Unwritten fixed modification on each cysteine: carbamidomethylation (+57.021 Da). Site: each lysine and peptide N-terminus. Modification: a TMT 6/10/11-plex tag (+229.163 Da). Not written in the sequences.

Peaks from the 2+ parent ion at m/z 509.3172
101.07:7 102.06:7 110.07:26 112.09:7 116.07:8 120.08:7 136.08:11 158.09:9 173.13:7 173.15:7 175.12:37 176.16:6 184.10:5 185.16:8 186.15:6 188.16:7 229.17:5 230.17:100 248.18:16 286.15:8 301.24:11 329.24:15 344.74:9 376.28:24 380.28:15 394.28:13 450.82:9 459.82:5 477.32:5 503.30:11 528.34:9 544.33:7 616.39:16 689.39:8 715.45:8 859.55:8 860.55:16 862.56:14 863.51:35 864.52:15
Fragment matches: {"175.12": "y1 +R", "689.39": "y6", "329.24": "b1 +V", "503.30": "b3 +SS", "616.39": "b4 +L", "715.45": "b5 +V", "158.09": "y1-NH3", "286.15": "y2-NH3", "301.24": "a1", "101.07": "imm Q", "112.09": "imm R-NH3", "230.17": "whole tag"}
Possible identities: {"VSSLVQR": "confident, 98%"}
Mods: only the fixed ones | Formula: C41[13C]4H81N12[15N]O13 | Mass error: +1.7 ppm | Share of listed intensity explained: 43% | Cleavages seen: 5 of 6 | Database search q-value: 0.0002 | Observed mass: 1016.620 Da | Cleavage: one end was not made by the enzyme

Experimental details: The specimen is from Equus caballus. Sample conditions: material: saliva; mixed conditions: acute abdominal disease and healthy horses with pooled internal standard. The proteins were cleaved with trypsin. Analysis was carried out on Q Exactive Plus.